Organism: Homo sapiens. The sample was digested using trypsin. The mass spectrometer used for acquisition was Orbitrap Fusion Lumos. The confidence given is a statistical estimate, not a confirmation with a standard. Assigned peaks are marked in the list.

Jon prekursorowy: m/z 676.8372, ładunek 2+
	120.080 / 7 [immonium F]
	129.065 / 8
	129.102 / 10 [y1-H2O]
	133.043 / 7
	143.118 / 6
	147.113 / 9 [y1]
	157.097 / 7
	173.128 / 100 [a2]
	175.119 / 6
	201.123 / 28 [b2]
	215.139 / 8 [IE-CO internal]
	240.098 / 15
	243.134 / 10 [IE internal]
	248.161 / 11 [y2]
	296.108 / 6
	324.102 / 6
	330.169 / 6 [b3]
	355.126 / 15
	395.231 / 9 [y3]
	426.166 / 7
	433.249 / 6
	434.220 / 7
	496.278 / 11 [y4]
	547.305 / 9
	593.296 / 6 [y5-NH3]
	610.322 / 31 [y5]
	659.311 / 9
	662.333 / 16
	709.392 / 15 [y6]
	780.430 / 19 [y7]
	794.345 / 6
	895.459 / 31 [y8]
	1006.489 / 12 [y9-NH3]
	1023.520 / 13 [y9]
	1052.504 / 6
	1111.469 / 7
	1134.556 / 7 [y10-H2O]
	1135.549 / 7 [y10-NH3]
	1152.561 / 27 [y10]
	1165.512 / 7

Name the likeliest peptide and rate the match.
SIEQDAVNTFTK [0.99]
Another precursor seems to contribute: SPC(cam)YIDKDC(cam)DLDIVC(cam)R [z=3] - y1 175.119, y3 434.220, y4 547.305, y5 662.333, y9 1165.512